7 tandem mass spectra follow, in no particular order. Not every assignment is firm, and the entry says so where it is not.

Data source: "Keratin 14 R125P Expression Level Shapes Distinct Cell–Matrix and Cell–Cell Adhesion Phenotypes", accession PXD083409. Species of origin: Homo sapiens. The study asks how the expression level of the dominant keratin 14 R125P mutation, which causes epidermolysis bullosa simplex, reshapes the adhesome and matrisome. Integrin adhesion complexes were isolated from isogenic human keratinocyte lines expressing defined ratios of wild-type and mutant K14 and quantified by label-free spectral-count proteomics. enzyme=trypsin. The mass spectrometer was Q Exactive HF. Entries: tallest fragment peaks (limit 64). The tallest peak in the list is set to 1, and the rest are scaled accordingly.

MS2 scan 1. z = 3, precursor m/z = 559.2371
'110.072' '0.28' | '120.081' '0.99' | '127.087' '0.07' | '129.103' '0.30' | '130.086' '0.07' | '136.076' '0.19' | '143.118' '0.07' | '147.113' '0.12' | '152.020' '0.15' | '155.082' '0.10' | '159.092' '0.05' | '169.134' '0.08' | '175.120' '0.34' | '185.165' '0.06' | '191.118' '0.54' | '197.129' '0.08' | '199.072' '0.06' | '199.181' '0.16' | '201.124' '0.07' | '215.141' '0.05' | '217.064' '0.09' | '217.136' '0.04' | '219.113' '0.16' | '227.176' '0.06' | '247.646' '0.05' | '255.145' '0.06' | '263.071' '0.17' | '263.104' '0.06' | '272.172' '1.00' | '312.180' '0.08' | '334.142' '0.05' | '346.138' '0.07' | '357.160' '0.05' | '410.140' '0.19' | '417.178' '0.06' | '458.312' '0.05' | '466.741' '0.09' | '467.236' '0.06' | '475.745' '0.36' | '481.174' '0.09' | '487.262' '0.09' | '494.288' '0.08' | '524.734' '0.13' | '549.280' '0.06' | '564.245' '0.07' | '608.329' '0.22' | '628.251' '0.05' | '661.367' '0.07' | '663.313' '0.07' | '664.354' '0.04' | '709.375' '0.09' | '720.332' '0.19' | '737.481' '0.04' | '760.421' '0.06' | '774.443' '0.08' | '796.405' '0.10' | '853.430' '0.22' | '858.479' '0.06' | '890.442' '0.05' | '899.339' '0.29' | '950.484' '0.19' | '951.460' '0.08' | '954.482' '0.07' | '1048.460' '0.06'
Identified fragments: imm. F = 120.08, FA-CO internal = 191.12, y9-H3PO4++ = 475.75, y1 = 175.12, imm. H = 110.07, y5-H3PO4 = 608.33, y8-H3PO4 = 853.43, b3 = 410.14, y9-H3PO4 = 950.48, b2 = 263.07, FA internal = 219.11, y9++ = 524.73, PG internal = 155.08, y7-H3PO4 = 796.41, b4 = 481.17, y6-H3PO4 = 709.38, y2 = 312.18, y4-H3PO4 = 494.29, b5-CH4SO = 564.25, PG-CO internal = 127.09, DF internal = 263.10, b2-CH4SO = 199.07, b4-CH4SO = 417.18, y10-H3PO4++ = 549.28, y9 = 1048.46, y4-H3PO4++ = 247.65, DFA internal = 334.14, b5 = 628.25
First choice: M(+15.99)DFAFPGSTNS(+79.97)LHR
Assignment confidence: secure, 98%
Other contenders: none

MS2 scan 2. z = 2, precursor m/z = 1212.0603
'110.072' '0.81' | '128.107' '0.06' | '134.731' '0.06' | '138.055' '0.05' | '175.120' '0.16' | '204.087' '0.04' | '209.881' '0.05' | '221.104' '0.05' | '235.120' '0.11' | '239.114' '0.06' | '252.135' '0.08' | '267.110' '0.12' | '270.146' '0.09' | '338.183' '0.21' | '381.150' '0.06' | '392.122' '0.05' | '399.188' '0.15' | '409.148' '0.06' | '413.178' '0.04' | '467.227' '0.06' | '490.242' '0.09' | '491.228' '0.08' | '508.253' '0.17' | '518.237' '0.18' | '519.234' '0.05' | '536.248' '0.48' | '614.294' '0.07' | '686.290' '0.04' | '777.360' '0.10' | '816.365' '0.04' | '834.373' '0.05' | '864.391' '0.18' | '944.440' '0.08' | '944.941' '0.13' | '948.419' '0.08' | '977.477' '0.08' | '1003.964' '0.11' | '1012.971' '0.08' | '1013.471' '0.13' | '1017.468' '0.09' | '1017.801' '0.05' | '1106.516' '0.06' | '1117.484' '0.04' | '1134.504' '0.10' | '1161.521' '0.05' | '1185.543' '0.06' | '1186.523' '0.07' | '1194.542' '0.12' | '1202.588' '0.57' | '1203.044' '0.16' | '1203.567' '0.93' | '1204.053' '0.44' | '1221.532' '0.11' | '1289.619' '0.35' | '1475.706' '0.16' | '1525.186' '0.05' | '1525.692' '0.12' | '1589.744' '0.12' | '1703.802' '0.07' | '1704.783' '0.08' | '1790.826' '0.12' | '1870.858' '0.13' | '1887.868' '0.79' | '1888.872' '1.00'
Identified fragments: y15 13C = 1888.87, imm. H = 110.07, y15 = 1887.87, y9 = 1202.59, b4 = 536.25, y10 = 1289.62, y2 = 338.18, y6 = 864.39, b4-H2O = 518.24, a4 = 508.25, y1 = 175.12, parent-H2O++ = 1203.04, y11 = 1475.71, b3 = 399.19, y15++ 13C = 944.94, y15-NH3 = 1870.86, y16++ 13C = 1013.47, y12 = 1589.74, EH internal = 267.11, y14 = 1790.83, b10 = 1221.53, HP internal = 235.12, y16-H2O++ = 1003.96, b9 = 1134.50, y5 = 777.36, b2 = 270.15, b8 = 948.42, b2-H2O = 252.14, y7 = 977.48, y16++ = 1012.97, y15++ = 944.44, y4 = 614.29, y13 = 1703.80, y3 = 467.23, a1 = 128.11, EH-CO internal = 239.11, NEH internal = 381.15, b7 = 834.37, PSNN internal = 413.18, b9-NH3 = 1117.48, b7-H2O = 816.37, PSNNWS internal = 686.29
First choice: (+42.01)-LNEHPSNNWSPQLSYFEYR
Assignment confidence: probable, 85%
Other contenders: none

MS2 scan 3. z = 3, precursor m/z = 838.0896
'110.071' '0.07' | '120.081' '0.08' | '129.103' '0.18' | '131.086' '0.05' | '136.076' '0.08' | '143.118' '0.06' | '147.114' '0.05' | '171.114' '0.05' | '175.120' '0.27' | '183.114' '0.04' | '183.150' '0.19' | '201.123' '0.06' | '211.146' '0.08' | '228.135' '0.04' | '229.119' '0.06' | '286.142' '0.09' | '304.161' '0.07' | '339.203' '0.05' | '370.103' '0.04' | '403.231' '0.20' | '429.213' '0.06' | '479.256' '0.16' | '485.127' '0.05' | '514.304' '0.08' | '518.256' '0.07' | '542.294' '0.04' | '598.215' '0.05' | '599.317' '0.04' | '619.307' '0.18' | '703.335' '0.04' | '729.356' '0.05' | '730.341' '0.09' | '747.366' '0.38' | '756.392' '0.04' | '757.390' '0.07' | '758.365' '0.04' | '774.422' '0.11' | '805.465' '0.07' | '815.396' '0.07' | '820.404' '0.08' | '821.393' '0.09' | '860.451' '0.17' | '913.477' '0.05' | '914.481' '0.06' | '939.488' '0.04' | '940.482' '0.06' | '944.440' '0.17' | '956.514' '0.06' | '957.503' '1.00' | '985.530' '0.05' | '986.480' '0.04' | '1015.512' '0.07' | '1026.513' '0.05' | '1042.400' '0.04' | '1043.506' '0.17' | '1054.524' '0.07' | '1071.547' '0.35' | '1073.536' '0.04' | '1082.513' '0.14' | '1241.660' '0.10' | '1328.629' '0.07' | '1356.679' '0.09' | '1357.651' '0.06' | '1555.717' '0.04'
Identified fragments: y8 = 957.50, y6 = 747.37, y9 = 1071.55, y1 = 175.12, y3 = 403.23, PI-CO internal = 183.15, y5 = 619.31, y7 = 860.45, b9 = 1043.51, b8 = 944.44, y8++ = 479.26, y11 = 1241.66, y6-NH3 = 730.34, LDG internal = 286.14, y12 = 1356.68, PI internal = 211.15, a5 = 514.30, y4 = 518.26, y9-NH3 = 1054.52, y2 = 304.16, b12 = 1328.63, b7 = 815.40, a9 = 1015.51, GL-CO internal = 143.12, DI-CO internal = 201.12, DI internal = 229.12, y8-NH3 = 940.48, b4 = 429.21, y6-H2O = 729.36, GL internal = 171.11, PIQ internal = 339.20, b2-NH3 = 183.11, LN internal = 228.14, b5 = 542.29, y8-H2O = 939.49
First choice: KANDITD(+57.02)EVLDGLNPIQTDVER
Assignment confidence: uncertain, 60%
Other contenders: KANDITDE(+57.02)VLDGLNPIQTDVER, outside chance, 10%
The peaks do not settle the modification site.

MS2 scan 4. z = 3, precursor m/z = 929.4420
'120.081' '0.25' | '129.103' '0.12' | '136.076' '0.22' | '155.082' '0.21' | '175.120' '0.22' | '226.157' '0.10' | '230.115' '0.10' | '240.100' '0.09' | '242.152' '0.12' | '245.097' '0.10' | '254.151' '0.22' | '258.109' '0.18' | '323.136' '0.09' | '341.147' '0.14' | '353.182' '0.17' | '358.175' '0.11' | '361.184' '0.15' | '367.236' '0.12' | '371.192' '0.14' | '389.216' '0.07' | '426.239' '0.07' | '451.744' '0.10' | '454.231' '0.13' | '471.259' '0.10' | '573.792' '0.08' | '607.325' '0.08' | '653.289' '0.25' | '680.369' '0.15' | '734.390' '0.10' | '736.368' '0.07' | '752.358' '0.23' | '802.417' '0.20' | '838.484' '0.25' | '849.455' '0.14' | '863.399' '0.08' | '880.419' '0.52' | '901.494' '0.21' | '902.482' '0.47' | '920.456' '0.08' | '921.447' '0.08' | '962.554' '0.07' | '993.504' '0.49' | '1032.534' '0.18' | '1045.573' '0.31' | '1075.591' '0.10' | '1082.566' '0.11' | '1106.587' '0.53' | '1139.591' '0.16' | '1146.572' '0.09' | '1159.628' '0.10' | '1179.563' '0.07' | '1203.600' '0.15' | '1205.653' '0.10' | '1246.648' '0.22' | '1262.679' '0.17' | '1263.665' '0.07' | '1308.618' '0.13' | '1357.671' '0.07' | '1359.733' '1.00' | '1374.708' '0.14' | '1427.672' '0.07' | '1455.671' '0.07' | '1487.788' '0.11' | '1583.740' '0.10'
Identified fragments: imm. F = 120.08, y1 = 175.12, b7 = 901.49, b6 = 802.42, b8 = 1032.53, y11 = 1203.60, b10 = 1308.62, b12 = 1583.74, y10 = 1146.57, y10++ = 573.79, b11 = 1455.67, b9 = 1179.56
First choice: RFQLQEVMM(+15.99)EFQGPM(+31.99)PAGMLIER
Assignment confidence: outside chance, 20%
Other contenders: RFQLQEVMM(+15.99)EFQGPMPAGM(+31.99)LIER, outside chance, 15%
The peaks do not settle the modification site.

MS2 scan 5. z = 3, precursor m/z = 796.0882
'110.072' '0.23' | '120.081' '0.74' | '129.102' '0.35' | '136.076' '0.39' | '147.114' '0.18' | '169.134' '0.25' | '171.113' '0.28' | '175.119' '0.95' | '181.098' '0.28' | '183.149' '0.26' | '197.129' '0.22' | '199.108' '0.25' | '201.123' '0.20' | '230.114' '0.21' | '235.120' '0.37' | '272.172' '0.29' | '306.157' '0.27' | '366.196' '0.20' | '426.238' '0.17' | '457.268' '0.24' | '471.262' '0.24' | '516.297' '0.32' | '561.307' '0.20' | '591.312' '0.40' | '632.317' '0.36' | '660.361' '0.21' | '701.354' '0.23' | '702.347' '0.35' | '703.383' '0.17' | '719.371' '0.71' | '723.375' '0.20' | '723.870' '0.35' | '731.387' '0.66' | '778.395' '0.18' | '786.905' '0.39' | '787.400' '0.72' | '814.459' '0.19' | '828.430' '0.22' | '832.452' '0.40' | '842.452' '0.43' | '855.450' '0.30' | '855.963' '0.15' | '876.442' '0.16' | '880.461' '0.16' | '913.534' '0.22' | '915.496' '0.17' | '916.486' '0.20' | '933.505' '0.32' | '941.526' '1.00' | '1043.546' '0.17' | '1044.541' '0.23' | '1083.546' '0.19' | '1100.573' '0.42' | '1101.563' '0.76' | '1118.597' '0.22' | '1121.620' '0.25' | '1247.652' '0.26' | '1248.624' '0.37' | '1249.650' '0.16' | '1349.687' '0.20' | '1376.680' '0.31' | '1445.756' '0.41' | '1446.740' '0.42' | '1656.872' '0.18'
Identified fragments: none made
First choice: unknown

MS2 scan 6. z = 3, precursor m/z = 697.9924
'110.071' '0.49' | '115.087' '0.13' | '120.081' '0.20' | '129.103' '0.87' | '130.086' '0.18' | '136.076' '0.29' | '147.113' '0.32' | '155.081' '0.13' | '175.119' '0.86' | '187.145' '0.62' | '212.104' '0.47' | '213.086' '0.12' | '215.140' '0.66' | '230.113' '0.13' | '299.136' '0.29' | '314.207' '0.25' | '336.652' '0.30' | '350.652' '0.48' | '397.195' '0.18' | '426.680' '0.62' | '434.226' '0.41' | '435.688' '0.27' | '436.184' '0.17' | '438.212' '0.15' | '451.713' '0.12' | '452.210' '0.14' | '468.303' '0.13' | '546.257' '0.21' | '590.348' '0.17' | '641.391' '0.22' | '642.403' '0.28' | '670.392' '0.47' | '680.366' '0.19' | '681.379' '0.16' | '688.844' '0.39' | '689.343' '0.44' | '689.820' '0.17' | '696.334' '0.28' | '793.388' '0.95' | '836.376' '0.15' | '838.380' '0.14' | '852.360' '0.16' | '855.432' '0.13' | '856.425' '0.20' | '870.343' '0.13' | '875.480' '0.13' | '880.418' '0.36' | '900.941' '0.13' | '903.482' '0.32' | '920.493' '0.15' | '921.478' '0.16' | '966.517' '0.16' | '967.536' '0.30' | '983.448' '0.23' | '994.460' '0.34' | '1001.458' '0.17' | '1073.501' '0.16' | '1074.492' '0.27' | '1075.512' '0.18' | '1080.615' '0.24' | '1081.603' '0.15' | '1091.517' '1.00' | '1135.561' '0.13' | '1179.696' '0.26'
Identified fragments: y10 = 1091.52, y7 = 793.39, y1 = 175.12, TL internal = 215.14, TL-CO internal = 187.15, imm. H = 110.07, b6++ = 350.65, PN internal = 212.10, b7-H3PO4 = 689.34, b4-H3PO4 = 434.23, y8 = 880.42, y9 = 994.46, b9-H3PO4 = 903.48, PNS internal = 299.14, y6 = 696.33, y10-NH3 = 1074.49, b8-H2O++ = 435.69, b9-H2O = 983.45, y10++ = 546.26, imm. F = 120.08, y7++ = 397.20, b13-H2O++ = 689.82, b8-NH3++ = 436.18, b9 = 1001.46, y10-H2O = 1073.50, PG internal = 155.08
First choice: RAHS(+79.97)PASTLPNSPGSTFER
Assignment confidence: probable, 85%
Other contenders: none

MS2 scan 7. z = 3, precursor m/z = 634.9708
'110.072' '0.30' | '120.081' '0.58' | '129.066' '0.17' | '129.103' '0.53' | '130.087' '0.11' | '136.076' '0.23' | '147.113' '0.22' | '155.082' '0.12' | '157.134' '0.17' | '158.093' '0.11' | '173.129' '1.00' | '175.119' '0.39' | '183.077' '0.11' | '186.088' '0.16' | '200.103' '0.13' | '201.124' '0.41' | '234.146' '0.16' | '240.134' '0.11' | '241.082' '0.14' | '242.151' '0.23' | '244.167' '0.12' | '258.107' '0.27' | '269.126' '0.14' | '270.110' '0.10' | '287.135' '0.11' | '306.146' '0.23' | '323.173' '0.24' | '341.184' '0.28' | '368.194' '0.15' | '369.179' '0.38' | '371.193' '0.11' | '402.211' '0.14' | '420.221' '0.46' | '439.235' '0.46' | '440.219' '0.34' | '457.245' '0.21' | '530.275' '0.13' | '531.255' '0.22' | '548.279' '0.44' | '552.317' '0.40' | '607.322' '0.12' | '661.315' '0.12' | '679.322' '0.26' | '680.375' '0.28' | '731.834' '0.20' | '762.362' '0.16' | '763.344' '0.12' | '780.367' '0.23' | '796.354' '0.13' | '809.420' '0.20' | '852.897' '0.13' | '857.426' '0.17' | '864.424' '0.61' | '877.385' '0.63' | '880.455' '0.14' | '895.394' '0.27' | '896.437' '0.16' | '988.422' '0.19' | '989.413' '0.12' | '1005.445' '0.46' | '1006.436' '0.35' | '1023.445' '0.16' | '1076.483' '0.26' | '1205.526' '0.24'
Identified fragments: TV-CO internal = 173.13, y8 = 877.39, y4 = 420.22, b5-H2O = 439.24, y9 = 1005.45, y5 = 548.28, TV internal = 201.12, b6-H2O = 552.32, y1 = 175.12, b4-NH3 = 369.18, b5-NH3 = 440.22, b7-H2O = 680.38, QE internal = 258.11, y6 = 679.32, y10 = 1076.48, y11 = 1205.53, y7 = 780.37, LQ internal = 242.15, y5-NH3 = 531.26, b5 = 457.25, b8-H2O = 809.42, y9-NH3 = 988.42, b2 = 186.09, y7-H2O = 762.36, b4-H2O = 368.19, b9-H2O = 880.46, b3-H2O = 269.13, y4-H2O = 402.21, AQ internal = 200.10, y5-H2O = 530.28, y7-NH3 = 763.34, y6-H2O = 661.32, b3 = 287.14, LQE internal = 371.19, a2 = 158.09, b3-NH3 = 270.11
First choice: QGTVALQEAQD(-18.01)TMQGTSR
Assignment confidence: uncertain, 55%
Other contenders: QGTVALQEAQDT(-18.01)MQGTSR, outside chance, 35%
The peaks do not settle the modification site.